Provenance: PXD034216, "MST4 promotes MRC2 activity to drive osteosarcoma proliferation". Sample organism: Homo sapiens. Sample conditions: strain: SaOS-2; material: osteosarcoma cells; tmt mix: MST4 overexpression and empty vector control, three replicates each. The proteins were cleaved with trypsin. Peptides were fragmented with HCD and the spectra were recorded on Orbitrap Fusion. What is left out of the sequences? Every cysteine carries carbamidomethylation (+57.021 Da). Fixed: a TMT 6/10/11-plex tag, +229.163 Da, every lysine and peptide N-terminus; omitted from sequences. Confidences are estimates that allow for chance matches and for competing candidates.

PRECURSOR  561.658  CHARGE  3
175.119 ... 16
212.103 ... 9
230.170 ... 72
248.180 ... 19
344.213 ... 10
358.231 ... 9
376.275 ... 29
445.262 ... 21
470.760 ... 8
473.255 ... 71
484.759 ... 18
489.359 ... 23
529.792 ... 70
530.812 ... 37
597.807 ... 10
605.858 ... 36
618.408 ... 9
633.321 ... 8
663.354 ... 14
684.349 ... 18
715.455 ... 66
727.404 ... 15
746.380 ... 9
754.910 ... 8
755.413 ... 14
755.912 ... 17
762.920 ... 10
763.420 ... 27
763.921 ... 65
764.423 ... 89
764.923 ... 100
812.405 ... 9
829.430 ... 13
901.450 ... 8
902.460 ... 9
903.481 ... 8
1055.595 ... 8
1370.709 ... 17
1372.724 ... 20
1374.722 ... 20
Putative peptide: GGEPNQRPELK - confident, 99%
Modifications: only the fixed ones
Theoretical neutral mass: 1681.9517 Da
Cleavages seen: 7 of 10
Order not shown by the fragments: G1-G2, P4-N5, P8-E9
Peak labels:
- y1, 376.275
- y2, 489.359
- y4, 715.455
- y4++, 358.231
- y8++, 605.858
- b2, 344.213
- b3, 473.255
- b5, 684.349
- b6, 812.405
- b7++, 484.759
- b9++, 597.807
- a3, 445.262
- whole tag, 230.170